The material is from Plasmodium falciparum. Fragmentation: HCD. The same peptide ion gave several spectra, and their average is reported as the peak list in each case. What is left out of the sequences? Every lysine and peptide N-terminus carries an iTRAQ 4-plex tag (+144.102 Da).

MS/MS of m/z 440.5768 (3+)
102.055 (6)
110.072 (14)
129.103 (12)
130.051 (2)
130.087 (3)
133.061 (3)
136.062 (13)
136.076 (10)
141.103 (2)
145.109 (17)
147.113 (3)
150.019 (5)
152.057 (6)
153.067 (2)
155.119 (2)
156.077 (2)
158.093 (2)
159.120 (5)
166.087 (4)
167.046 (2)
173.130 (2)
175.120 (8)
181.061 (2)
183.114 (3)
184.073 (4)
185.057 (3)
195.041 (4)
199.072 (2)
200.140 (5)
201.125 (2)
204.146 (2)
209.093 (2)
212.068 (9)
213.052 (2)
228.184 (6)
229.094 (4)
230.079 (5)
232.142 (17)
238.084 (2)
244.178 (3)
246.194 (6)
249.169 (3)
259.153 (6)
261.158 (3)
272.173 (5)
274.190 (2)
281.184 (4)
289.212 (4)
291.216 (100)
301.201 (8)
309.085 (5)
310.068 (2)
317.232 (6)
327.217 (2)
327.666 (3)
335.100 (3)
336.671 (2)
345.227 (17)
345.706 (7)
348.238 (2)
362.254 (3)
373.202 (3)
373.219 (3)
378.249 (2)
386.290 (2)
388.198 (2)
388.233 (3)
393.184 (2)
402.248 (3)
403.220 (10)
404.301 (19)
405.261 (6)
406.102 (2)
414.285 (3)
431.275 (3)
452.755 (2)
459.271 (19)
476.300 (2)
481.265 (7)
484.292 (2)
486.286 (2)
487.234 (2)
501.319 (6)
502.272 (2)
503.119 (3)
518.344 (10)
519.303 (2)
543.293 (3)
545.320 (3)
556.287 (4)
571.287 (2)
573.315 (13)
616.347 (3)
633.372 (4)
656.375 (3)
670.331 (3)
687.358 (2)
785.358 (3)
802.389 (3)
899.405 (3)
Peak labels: 291.216 = y1; 404.301 = y2; 518.344 = y3; 633.372 = y4; 232.142 = b1; 345.227 = b2; 459.271 = b3; 573.315 = b4; 687.358 = b5; 802.389 = b6; 274.190 = y1-NH3; 386.290 = y2-H2O; 501.319 = y3-NH3; 616.347 = y4-NH3; 327.217 = b2-H2O; 556.287 = b4-NH3; 670.331 = b5-NH3; 785.358 = b6-NH3; 899.405 = b7-NH3; 204.146 = a1; 317.232 = a2; 431.275 = a3; 545.320 = a4; 229.094 = internal-NN; 230.079 = internal-ND; 145.109 = tag ion
Rank 1: SINNNDNIK
P(correct): 99%
Mods: only the fixed ones; Elemental formula: C49[13C]6H94N16[15N]2O19; Calculated mass: 1318.7085 Da; Share of listed intensity explained: 48%; Stretches of unproven order: none